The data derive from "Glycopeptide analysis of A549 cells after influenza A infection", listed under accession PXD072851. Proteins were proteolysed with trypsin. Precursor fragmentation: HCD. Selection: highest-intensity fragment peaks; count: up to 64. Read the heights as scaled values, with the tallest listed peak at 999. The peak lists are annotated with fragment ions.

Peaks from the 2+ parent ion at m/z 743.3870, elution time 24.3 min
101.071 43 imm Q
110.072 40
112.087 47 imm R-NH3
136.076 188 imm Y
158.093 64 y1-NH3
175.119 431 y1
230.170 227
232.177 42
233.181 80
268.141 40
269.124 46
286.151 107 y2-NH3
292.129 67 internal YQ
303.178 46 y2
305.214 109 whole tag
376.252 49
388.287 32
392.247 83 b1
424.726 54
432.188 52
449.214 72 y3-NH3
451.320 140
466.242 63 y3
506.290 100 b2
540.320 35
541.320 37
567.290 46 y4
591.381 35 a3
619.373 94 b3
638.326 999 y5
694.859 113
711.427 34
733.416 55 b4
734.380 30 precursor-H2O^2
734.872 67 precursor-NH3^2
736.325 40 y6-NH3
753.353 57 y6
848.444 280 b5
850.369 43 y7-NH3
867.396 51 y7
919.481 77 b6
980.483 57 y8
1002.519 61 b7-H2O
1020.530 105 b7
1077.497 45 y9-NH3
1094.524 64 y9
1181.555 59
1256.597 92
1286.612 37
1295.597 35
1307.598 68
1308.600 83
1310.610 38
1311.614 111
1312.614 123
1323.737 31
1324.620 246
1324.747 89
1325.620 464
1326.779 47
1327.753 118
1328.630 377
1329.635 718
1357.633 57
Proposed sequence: [TMTpro]-SNLNDATYQR
Reliability: 99%
Also possible: none close
Mods: a TMTpro tag on the N-terminus
Calculated monoisotopic mass: 1484.7544 Da
Explained intensity: 49%
Backbone bonds with an ion: 9 of 9
From protein: Nucleoprotein (NP, A0A516TQ93)
Measured neutral mass: 1484.759 Da
Specificity: one end was not made by the enzyme
Order not fixed by the main ion series: none